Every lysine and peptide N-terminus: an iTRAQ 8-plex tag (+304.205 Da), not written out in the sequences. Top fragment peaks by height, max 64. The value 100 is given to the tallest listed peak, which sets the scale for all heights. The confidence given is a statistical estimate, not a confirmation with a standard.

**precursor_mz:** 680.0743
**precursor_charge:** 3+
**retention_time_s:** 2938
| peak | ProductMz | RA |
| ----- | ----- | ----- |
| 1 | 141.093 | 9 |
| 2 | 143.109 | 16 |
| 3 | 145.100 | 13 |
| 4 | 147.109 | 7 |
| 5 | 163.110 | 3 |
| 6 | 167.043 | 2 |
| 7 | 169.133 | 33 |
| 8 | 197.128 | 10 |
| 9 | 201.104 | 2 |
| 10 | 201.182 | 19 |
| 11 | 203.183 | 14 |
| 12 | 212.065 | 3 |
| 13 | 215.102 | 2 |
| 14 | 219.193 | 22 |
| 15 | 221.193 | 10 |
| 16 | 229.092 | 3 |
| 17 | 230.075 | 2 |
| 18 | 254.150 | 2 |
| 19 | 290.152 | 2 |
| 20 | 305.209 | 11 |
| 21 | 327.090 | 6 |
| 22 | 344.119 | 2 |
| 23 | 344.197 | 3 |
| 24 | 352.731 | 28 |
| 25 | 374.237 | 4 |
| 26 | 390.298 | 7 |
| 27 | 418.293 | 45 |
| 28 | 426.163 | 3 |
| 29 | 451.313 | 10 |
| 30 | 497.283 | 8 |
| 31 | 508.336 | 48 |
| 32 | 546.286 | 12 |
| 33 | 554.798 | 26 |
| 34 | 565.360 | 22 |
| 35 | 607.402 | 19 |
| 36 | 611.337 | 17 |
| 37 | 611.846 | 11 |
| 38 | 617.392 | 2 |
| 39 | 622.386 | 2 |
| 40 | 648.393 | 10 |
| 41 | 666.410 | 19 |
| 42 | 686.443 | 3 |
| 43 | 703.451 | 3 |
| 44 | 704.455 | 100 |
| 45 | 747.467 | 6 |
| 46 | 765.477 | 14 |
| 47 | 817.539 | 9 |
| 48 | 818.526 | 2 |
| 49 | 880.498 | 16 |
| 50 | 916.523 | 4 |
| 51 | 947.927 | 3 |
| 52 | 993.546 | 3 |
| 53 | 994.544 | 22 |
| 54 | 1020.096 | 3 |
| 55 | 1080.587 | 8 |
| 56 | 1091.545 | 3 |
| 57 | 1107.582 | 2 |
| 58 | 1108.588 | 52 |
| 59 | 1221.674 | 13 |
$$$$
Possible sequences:
* IFTVDNNLLPVGK (confident, 99%)
Mods: only the fixed ones | Calculated mass: 2037.2084 Da | Intensity explained: 69% | Bonds covered: 12 of 12 | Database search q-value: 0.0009 | Measured neutral mass: 2037.201 Da | Stretches of unproven order: none
Annotated peaks:
* 451.31 = y(1)
* 508.34 = y(2)
* 607.40 = y(3)
* 704.46 = y(4)
* 352.73 = y(4)^2+
* 817.54 = y(5)
* 418.29 = b(1)
* 565.36 = b(2)
* 666.41 = b(3)
* 765.48 = b(4)
* 880.50 = b(5)
* 994.54 = b(6)
* 1108.59 = b(7)
* 1221.67 = b(8)
* 686.44 = y(4)-18
* 648.39 = b(3)-18
* 747.47 = b(4)-18
* 1091.55 = b(7)-17
* 390.30 = a(1)
* 1080.59 = a(7)
* 169.13 = int PV-28
* 197.13 = int PV
* 215.10 = int VD
* 229.09 = int NN
* 230.08 = int DN
* 254.15 = int PVG
* 344.12 = int DNN
* 305.21 = intact tag

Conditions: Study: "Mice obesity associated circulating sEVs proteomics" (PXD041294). The protease used was trypsin. What were the spectra measured on? Q Exactive.